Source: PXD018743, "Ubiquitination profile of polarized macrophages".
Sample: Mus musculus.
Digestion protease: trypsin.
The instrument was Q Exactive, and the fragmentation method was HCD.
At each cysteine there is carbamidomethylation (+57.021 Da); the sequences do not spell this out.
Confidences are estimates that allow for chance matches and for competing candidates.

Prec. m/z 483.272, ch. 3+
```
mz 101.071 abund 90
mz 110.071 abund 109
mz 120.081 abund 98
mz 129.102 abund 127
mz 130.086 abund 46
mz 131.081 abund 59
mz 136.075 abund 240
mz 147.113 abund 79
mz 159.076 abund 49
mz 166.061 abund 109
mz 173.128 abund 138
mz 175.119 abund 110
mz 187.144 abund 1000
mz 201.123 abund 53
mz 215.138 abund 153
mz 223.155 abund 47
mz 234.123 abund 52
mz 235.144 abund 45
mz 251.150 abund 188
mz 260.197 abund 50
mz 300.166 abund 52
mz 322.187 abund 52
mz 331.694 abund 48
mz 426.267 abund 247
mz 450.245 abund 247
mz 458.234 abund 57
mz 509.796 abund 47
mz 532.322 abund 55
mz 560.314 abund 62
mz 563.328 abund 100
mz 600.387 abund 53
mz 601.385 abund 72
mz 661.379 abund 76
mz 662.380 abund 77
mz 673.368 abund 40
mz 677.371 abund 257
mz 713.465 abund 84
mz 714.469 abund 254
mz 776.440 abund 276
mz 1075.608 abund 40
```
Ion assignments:
a2	187.144
y7	776.440
y6	677.371
y4	450.245
b2	215.138
internal-IS-CO	173.128
y1	175.119
y5	563.328
imm F	120.081
internal-SA-CO	131.081
internal-SAGK[GG]	458.234
internal-IS	201.123
internal-GK[GG]	300.166
y2	322.187
internal-SA	159.076
y8 2+	509.796
y9	1075.608
Interpretation: TISAGK[GG]VNLGAFR [0.99]
Chemical formula: C63H106N20O19 | Monoisotopic mass: 1446.7943 Da | Explained intensity: 55% | Cleavages seen: 9 of 12 | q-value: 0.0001 | From protein: COP9 signalosome complex subunit 5 (Cops5, O35864) | Position in protein: 175-187 | Protein's organism: Mus musculus | Precursor neutral mass: 1446.794 Da